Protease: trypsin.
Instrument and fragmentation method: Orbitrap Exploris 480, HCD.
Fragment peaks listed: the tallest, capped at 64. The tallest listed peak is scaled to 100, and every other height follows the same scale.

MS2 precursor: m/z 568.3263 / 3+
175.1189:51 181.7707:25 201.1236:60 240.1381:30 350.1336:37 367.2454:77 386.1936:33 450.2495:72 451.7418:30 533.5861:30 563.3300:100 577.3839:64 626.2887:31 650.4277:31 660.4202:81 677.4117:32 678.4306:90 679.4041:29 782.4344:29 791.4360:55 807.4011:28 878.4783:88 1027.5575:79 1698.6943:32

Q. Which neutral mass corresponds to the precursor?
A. Evaluating 3 × (m/z − 1.00728) gives 1701.957 Da.

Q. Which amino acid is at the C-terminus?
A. Arginine (R)

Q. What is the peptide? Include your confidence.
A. RPLPLTFSDLLQFR
Confidence in the match: 0.99

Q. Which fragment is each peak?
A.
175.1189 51 y1
181.7707 25 unknown
201.1236 60 unknown
240.1381 30 unknown
350.1336 37 internal FSD
367.2454 77 b3
386.1936 33 unknown
450.2495 72 y3
451.7418 30 unknown
533.5861 30 unknown
563.3300 100 y4
577.3839 64 b5
626.2887 31 unknown
650.4277 31 unknown
660.4202 81 b6-H2O
677.4117 32 unknown
678.4306 90 b6
679.4041 29 unknown
782.4344 29 unknown
791.4360 55 y6
807.4011 28 unknown
878.4783 88 y7
1027.5575 79 b9
1698.6943 32 unknown